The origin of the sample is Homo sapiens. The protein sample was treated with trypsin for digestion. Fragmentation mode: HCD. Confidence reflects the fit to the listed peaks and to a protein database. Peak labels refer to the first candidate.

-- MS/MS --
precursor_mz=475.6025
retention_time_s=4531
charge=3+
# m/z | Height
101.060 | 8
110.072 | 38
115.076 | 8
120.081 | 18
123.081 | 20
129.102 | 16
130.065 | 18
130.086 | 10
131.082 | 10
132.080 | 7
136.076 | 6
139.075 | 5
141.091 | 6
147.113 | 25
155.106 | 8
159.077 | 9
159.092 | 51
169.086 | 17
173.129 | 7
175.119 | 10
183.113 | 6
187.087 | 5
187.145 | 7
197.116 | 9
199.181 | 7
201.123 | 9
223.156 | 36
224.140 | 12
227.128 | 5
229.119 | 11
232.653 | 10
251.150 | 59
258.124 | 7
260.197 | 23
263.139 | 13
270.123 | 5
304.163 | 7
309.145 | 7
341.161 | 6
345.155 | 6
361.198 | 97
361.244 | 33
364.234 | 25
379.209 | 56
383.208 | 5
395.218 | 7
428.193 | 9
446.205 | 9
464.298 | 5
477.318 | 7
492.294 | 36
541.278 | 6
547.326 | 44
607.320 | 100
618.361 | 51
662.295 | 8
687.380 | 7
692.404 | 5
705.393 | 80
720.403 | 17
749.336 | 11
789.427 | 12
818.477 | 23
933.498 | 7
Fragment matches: 147.113: y1, 260.197: y2, 361.244: y3, 547.326: y4, 618.361: y5, 705.393: y6, 818.477: y7, 933.498: y8, 251.150: b2, 379.209: b3, 492.294: b4, 607.320: b5, 304.163: b5++, 720.403: b6, 129.102: y1-H2O, 130.086: y1-NH3, 687.380: y6-H2O, 361.198: b3-H2O, 789.427: b7-H2O, 395.218: b7-H2O++, 223.156: a2, 464.298: a4, 692.404: a6, 131.082: int SA-CO, 159.077: int SA, 173.129: int LS-CO, 183.113: int LS-H2O, 201.123: int LS, 229.119: int ID, 258.124: int AW, 345.155: int SAW, 446.205: int SAWT, 110.072: imm. H, 159.092: imm. W
Ranking:
* HIQIDLSAWTLK (high, 99%)
Molecular formula: C66H105N17O18
Error: +2.3 ppm
Measured neutral mass: 1423.786 Da
Residues the ladder does not order: H1-I2